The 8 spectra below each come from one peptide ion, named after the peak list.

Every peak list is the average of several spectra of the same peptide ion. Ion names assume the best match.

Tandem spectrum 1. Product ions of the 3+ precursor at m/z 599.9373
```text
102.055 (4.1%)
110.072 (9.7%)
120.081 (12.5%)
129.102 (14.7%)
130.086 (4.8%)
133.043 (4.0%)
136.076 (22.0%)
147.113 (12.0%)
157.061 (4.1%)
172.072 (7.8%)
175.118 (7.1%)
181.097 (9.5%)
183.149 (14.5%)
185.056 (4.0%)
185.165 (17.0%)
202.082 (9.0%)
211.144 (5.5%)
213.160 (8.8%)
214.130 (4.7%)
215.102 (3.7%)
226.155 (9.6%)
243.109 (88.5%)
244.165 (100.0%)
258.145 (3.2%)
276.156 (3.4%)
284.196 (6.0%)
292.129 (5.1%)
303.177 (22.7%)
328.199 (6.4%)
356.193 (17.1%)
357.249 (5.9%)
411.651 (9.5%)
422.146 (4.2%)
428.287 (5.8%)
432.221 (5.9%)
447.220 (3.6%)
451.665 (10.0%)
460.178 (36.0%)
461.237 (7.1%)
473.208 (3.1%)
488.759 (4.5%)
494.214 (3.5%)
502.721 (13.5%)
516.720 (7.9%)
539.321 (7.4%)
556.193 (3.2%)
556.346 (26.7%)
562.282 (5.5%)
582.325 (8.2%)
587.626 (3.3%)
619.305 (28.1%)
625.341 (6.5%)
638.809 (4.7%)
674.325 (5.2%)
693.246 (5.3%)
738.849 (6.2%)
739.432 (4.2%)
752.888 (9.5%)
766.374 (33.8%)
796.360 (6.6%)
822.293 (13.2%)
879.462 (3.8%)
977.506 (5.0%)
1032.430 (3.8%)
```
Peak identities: y1 = 147.11, y2 = 276.16, y5 = 461.24, y6 = 562.28, y7 = 619.31, y8 = 766.37, y9 = 879.46, y10 2+ = 488.76, b2 = 202.08, b5 = 556.19, b6 = 693.25, b7 = 822.29, b7 2+ = 411.65, b8 2+ = 460.18, b9 = 1032.43, b9 2+ = 516.72, y1-H2O = 129.10, y1-NH3 = 130.09, y2-H2O = 258.15, b2-NH3 = 185.06, b8-NH3 2+ = 451.67, imm. E = 102.06, imm. H = 110.07, imm. F = 120.08, imm. C(cam) = 133.04
Sequences that fit:
1. SNC(+57.02)GHHEPIFGTGGAEK (high)
Taxon: Escherichia coli

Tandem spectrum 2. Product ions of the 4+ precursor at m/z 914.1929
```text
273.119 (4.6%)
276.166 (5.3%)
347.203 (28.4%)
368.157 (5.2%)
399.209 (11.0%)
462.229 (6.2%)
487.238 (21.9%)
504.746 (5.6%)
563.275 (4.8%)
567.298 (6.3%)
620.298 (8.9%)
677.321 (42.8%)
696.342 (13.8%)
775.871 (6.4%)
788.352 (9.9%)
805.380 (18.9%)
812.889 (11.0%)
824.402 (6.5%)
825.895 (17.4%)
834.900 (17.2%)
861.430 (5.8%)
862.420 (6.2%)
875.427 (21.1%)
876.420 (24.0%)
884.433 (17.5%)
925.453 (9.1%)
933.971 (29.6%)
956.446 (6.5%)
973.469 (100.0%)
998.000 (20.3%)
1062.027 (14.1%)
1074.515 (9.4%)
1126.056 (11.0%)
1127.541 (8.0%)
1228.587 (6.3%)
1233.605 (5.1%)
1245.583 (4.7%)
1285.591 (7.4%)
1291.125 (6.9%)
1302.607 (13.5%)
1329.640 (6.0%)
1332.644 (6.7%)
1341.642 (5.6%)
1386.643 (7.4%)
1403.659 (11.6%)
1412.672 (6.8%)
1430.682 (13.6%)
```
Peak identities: y2 = 276.17, y3 = 347.20, y4 = 462.23, y5 = 563.28, y6 = 620.30, y7 = 677.32, y8 = 805.38, y9 = 876.42, y10 = 973.47, y10 2+ = 487.24, y11 = 1074.52, y13 = 1245.58, y14 = 1302.61, y15 = 1403.66, b3 = 399.21, b5 = 567.30, b6 = 696.34, b7 = 824.40, b8 = 925.45, b10 = 1127.54, b11 = 1228.59, b12 = 1329.64, b13 = 1430.68, b15 2+ = 834.90, b16 2+ = 884.43, b17 2+ = 933.97, b18 2+ = 998.00, b19 2+ = 1062.03, b20 2+ = 1126.06, b23 2+ = 1233.61, y8-NH3 = 788.35, y10-NH3 = 956.45, y14-NH3 = 1285.59, b9-H2O 2+ = 504.75, b13-H2O = 1412.67, b14-NH3 2+ = 775.87, b15-H2O 2+ = 825.90, b16-H2O 2+ = 875.43, b25-NH3 2+ = 1332.64, internal-GNT = 273.12
Sequences that fit:
1. RNQPAEQTTTTTTHTVVQQQTGGNTPAQGGTDATR (high)

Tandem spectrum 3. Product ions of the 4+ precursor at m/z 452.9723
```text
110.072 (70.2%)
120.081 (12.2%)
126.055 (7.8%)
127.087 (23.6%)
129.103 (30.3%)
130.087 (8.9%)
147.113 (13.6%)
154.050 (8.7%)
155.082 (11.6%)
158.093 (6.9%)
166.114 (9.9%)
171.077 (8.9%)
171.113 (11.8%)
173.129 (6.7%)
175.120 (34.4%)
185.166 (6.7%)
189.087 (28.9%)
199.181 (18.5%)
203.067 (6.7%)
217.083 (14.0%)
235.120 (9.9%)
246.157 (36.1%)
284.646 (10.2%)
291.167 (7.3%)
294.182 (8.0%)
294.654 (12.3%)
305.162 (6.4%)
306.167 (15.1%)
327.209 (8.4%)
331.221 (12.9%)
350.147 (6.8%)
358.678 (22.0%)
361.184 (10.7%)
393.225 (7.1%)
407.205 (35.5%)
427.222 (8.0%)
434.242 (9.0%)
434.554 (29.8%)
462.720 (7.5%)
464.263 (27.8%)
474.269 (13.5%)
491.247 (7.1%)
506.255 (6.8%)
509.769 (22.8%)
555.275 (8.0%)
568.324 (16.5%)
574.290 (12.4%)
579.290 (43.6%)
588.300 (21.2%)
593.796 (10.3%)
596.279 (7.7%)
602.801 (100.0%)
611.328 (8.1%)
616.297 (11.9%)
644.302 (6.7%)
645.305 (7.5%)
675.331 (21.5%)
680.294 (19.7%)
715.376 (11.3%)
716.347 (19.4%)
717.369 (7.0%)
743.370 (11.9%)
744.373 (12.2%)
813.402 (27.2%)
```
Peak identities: y1 = 175.12, y3 = 393.23, y4 = 464.26, y5 = 579.29, y6 = 716.35, y6 2+ = 358.68, y7 = 813.40, y7 2+ = 407.21, y9 2+ = 506.26, b2 = 217.08, b5 = 596.28, y1-NH3 = 158.09, y2-NH3 = 305.16, a2 = 189.09, internal-PHD = 350.15, imm. H = 110.07, imm. F = 120.08
Sequences that fit:
1. SEKNHTTPTPHDAAFR (high)

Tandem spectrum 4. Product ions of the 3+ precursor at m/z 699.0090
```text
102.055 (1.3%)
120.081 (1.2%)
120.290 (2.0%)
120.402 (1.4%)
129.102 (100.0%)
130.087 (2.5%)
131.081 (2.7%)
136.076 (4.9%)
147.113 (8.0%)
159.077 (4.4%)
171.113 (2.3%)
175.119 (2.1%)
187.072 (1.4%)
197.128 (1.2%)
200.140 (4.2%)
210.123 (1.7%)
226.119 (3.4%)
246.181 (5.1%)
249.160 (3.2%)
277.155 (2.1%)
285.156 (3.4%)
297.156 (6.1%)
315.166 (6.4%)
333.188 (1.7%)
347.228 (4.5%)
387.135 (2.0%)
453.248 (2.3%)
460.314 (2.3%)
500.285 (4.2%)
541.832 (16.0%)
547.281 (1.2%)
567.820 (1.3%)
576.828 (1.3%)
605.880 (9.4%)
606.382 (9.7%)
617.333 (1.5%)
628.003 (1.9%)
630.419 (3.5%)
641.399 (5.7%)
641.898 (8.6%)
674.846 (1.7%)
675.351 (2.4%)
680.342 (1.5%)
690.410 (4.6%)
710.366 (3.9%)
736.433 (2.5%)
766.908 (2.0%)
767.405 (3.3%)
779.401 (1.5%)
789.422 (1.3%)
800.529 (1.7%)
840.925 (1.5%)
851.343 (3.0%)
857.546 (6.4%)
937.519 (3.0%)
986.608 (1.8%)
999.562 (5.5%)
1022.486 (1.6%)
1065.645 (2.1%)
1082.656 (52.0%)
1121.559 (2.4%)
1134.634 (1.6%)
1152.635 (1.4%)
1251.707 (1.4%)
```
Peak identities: y1 = 175.12, y3 = 333.19, y5 = 547.28, y7 = 789.42, y9 = 999.56, y9 2+ = 500.29, y11 2+ = 617.33, y12 2+ = 674.85, y13 2+ = 710.37, y14 2+ = 766.91, b2 = 159.08, a2 = 131.08, imm. E = 102.06, imm. Y = 136.08, y12 2+ isotope = 675.35, y14 2+ isotope = 767.41
Sequences that fit:
1. SAEQM(+15.99)LADYAPLNKVDSAR (fairly high)
Taxon: Escherichia coli

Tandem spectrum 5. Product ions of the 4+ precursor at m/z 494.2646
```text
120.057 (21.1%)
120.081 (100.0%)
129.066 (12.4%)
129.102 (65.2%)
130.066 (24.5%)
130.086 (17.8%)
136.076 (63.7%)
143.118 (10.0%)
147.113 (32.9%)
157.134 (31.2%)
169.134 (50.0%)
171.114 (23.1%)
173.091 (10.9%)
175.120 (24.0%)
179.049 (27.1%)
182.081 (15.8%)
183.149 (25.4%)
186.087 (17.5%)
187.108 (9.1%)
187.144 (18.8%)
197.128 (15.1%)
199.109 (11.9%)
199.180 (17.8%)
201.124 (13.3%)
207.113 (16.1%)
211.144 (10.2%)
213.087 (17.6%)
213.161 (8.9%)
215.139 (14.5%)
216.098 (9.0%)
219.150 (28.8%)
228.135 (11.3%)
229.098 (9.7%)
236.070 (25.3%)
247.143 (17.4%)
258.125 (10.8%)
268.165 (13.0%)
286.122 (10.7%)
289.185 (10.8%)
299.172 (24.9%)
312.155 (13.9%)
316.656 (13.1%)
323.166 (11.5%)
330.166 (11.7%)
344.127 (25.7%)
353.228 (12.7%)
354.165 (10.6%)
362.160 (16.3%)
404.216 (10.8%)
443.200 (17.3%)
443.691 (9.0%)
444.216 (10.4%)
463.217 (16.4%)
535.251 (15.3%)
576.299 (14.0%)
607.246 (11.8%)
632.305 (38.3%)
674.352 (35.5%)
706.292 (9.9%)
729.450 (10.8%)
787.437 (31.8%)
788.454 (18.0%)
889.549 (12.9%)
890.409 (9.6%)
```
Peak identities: y1 = 147.11, y3 = 289.19, y4 = 404.22, y5 = 535.25, y6 = 632.31, y6 2+ = 316.66, y10 = 890.41, b6 = 674.35, b7 = 787.44, y1-H2O = 129.10, y1-NH3 = 130.09, y2-NH3 = 201.12, a2 = 207.11, internal-LGG = 228.14, internal-ALGG = 299.17, internal-PDV = 312.16, internal-PMD = 344.13, imm. F = 120.08
Sequences that fit:
1. SFKPDVIIALGGGSPMDAAK (fairly high)
Taxon: Escherichia coli

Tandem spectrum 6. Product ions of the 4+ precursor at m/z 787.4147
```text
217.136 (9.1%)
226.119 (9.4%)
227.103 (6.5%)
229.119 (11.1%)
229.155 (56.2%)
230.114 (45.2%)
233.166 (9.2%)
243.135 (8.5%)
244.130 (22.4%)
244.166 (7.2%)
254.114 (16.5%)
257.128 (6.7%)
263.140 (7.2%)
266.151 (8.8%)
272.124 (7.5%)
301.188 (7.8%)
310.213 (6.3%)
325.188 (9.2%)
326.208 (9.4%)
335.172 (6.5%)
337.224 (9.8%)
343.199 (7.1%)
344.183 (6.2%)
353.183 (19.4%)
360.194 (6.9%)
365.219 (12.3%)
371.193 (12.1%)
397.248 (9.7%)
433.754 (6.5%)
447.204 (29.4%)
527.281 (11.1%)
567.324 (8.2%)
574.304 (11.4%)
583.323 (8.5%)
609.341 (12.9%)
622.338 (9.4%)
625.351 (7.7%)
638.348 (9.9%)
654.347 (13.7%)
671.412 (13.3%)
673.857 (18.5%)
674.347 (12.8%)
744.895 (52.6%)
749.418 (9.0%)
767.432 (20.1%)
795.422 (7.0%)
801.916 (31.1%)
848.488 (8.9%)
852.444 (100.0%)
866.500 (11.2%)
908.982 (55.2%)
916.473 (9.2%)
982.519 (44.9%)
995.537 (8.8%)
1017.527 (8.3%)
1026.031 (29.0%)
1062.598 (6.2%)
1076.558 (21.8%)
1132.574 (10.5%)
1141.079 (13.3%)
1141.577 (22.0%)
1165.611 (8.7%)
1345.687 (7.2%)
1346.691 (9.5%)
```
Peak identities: y6 = 622.34, y10 2+ = 567.32, y13 2+ = 744.90, y14 2+ = 801.92, y15 2+ = 852.44, y16 2+ = 908.98, y17 2+ = 982.52, y18 2+ = 1026.03, y19 2+ = 1076.56, y20 2+ = 1141.08, b3 = 272.12, b4 = 371.19, b7 = 654.35, b8 = 767.43, b9 = 866.50, b10 = 995.54, y18-NH3 2+ = 1017.53, y20-NH3 2+ = 1132.57, b3-H2O = 254.11, b4-H2O = 353.18, b8-H2O = 749.42, b12-H2O = 1165.61, a3 = 244.13, a4 = 343.20, internal-PE = 227.10, internal-VE = 229.12, internal-GTA = 230.11, internal-PSVL = 397.25, internal-PSVLVE = 625.35, y20 2+ isotope = 1141.58
Sequences that fit:
1. SPSVPSVLVETSFITNPEEERLLGTAAFR (high)
Taxon: Escherichia coli

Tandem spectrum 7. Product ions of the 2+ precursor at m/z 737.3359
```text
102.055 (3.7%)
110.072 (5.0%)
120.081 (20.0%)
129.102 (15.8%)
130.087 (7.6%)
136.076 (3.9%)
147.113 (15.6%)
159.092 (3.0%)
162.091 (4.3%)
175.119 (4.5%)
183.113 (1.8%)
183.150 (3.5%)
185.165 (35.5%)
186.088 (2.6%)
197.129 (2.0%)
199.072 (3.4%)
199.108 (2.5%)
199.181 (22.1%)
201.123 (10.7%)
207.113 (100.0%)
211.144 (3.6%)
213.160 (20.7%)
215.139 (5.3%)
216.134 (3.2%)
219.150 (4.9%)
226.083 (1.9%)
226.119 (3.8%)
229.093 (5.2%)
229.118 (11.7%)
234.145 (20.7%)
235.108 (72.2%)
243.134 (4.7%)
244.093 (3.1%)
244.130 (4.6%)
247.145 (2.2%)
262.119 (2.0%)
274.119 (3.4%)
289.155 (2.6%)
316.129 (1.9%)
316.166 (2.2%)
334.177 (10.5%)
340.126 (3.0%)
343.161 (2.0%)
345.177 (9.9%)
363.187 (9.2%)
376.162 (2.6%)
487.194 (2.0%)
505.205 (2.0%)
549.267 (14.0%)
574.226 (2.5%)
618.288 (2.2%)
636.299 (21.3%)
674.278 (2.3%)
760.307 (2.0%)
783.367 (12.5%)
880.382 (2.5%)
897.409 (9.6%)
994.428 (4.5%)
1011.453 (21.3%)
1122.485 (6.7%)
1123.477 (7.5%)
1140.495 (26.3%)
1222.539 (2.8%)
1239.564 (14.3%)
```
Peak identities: y1 = 147.11, y2 = 234.15, y3 = 363.19, y4 = 549.27, y5 = 636.30, y6 = 783.37, y7 = 897.41, y8 = 1011.45, y9 = 1140.50, y10 = 1239.56, b2 = 235.11, b3 = 334.18, y1-H2O = 129.10, y1-NH3 = 130.09, y2-H2O = 216.13, y3-H2O = 345.18, y5-H2O = 618.29, y7-NH3 = 880.38, y8-NH3 = 994.43, y9-H2O = 1122.49, y9-NH3 = 1123.48, b3-H2O = 316.17, b6-NH3 = 674.28, a2 = 207.11, internal-VE-CO = 201.12, internal-FV-CO = 219.15, internal-EN-H2O = 226.08, internal-NN = 229.09, internal-VE = 229.12, internal-EN = 244.09, internal-FV = 247.15, internal-NF = 262.12, internal-SW = 274.12, internal-WE = 316.13, internal-VEN = 343.16, internal-NNF = 376.16, internal-ENNF = 505.21, imm. E = 102.06, imm. F = 120.08, imm. W = 159.09
Sequences that fit:
1. SFVENNFSWESK (high)

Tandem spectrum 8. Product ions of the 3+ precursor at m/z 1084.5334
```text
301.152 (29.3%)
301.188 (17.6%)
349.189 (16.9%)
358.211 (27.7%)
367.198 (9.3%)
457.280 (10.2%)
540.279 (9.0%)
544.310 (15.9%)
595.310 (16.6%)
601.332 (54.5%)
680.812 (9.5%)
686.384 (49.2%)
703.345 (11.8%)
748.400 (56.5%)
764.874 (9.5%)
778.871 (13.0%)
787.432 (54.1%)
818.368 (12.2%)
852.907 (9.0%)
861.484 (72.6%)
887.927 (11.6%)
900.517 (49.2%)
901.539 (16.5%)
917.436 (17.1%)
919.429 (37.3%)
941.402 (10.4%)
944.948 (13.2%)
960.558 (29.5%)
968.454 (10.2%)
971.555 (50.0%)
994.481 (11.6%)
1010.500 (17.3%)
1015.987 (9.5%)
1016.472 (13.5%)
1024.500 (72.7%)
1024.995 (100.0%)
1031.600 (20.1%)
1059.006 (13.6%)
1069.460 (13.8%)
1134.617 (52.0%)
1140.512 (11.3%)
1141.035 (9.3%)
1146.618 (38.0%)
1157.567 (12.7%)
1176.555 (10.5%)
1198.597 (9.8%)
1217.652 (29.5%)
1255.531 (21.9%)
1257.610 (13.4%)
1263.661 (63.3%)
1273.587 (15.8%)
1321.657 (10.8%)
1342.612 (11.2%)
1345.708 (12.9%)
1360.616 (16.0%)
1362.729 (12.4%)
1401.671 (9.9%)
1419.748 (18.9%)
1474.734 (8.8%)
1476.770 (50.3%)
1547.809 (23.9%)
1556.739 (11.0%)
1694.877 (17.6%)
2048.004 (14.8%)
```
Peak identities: y6 = 686.38, y7 = 787.43, y8 = 900.52, y9 = 971.56, y10 = 1134.62, y11 = 1263.66, y12 = 1362.73, y13 = 1419.75, y14 = 1476.77, y15 = 1547.81, y16 = 1694.88, b22 2+ = 1141.04, b23 2+ = 1176.56, y12-NH3 = 1345.71, internal-GKN(+0.98) = 301.15, internal-YGK = 349.19
Sequences that fit:
1. SN(+0.98)VYGKN(+0.98)HDTGVSPVFAGGVEYAITPEIATR (fairly high)
Taxon: Escherichia coli

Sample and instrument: Species sampled: Escherichia coli. Fragmentation used: HCD.